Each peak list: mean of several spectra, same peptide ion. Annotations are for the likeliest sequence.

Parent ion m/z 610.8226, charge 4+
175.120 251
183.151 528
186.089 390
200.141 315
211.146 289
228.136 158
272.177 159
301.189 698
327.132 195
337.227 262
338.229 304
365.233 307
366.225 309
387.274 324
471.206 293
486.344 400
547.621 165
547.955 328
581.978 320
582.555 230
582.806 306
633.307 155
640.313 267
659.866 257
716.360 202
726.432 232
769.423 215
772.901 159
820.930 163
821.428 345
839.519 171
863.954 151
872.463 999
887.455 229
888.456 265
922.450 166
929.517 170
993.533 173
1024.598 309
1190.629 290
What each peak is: y1 at 175.120; a2 at 183.151; b2 at 211.146; PDN internal at 327.132; y3 at 387.274; PGMGQ internal at 471.206; y4 at 486.344; y15³⁺ at 581.978; y21⁴⁺ at 582.555; y21⁴⁺+i at 582.806; y11²⁺ at 659.866; y15-NH3²⁺ at 863.954; y15²⁺ at 872.463; y10 at 1190.629
Plausible peptides:
* LPGMGQIPDNVKSQMDDKVLVR	highly likely, 90%
Chemical formula: C104H178N30O33S2 | Monoisotopic mass: 2439.2614 Da | Explained intensity: 42% | From protein: Signal recognition particle protein (ffh, P0AGD7) | Protein positions: 354-375 | Organism: Escherichia coli

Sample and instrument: Taxonomy: Escherichia coli. Method used for fragmentation: HCD.